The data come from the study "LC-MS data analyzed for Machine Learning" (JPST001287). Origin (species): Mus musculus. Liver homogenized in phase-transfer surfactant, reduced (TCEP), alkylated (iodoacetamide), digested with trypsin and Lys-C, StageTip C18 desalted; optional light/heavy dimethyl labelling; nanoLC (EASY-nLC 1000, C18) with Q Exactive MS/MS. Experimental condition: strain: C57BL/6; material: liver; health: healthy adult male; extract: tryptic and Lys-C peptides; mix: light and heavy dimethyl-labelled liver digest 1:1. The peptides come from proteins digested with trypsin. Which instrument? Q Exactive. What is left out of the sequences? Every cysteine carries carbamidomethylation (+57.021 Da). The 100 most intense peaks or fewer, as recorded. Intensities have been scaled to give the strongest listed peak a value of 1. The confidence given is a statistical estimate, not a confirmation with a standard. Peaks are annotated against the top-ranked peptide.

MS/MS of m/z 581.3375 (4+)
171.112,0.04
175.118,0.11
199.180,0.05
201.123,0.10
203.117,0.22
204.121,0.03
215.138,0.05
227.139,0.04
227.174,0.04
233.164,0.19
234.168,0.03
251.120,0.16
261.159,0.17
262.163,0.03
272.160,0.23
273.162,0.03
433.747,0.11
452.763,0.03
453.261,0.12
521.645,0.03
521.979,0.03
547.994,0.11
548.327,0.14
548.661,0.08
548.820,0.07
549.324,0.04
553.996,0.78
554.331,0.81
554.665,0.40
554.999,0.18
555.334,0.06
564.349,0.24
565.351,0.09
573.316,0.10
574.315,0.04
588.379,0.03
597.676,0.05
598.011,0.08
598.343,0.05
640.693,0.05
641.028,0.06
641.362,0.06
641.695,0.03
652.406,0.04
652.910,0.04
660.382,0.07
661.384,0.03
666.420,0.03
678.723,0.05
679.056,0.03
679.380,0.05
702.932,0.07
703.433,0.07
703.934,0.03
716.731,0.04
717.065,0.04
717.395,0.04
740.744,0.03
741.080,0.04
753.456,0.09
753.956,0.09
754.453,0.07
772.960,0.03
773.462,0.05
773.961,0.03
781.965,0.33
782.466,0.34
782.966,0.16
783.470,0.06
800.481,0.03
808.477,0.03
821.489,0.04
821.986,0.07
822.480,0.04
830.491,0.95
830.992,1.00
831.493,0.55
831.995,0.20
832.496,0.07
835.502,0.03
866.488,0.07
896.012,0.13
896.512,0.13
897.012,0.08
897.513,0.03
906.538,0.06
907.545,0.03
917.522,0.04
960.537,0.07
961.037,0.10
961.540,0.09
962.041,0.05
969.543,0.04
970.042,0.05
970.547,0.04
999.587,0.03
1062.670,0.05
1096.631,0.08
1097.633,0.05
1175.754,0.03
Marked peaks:
830.992 → y14²⁺ 13C
830.491 → y14²⁺
554.331 → y14³⁺ 13C
553.996 → y14³⁺
831.493 → y14²⁺ 13C2
554.665 → y14³⁺ 13C2
782.466 → y13²⁺ 13C
781.965 → y13²⁺
564.349 → y4
272.160 → b3
831.995 → y14²⁺ 13C3
233.164 → IF-CO internal
554.999 → y14³⁺ 13C3
261.159 → IF internal
782.966 → y13²⁺ 13C2
896.512 → y15²⁺ 13C
896.012 → y15²⁺
175.118 → y1
961.037 → y16-NH3²⁺
753.956 → y12²⁺ 13C
565.351 → y4 13C
961.540 → y16-NH3²⁺ 13C
753.456 → y12²⁺
598.011 → y15³⁺ 13C
897.012 → y15²⁺ 13C2
754.453 → y12²⁺ 13C2
960.537 → y16-H2O²⁺
702.932 → y11²⁺
821.986 → y14-NH3²⁺
703.433 → y11²⁺ 13C
906.538 → y7
783.470 → y13²⁺ 13C3
679.380 → y5
598.343 → y15³⁺ 13C2
199.180 → II-CO internal
962.041 → y16-NH3²⁺ 13C2
970.042 → y16²⁺ 13C
597.676 → y15³⁺
773.462 → y13-H2O²⁺ 13C
1062.670 → y8
821.489 → y14-H2O²⁺
969.543 → y16²⁺
227.174 → II internal
970.547 → y16²⁺ 13C2
652.910 → y10²⁺ 13C
171.112 → GI internal
822.480 → y14-NH3²⁺ 13C
652.406 → y10²⁺
273.162 → b3 13C
588.379 → y9²⁺
897.513 → y15²⁺ 13C3
521.979 → y13³⁺ 13C
907.545 → y7 13C
772.960 → y13-H2O²⁺
1175.754 → y9
521.645 → y13³⁺
262.163 → IF internal 13C
703.934 → y11²⁺ 13C2
835.502 → y6
234.168 → IF-CO internal 13C
773.961 → y13-H2O²⁺ 13C2
Interpretation: TGIIFMPGTTQLK[Dimethyl]AK[Dimethyl]DILYR
Chance of being right: 0.90
Next best: none found
PTMs: dimethylation on K13 and dimethylation on K15 | Chemical formula: C108H180N26O28S | Theoretical neutral mass: 2321.3181 Da | Mass error: +1.2 ppm | Explained intensity: 79% | Bonds covered: 15 of 19 | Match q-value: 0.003 | From protein: Acyl-coenzyme A synthetase ACSM1, mitochondrial (Acsm1, Q91VA0) | Residues: 130-149 | Protein's organism: Mus musculus | Stretches of unproven order: T1-I3, I17-Y19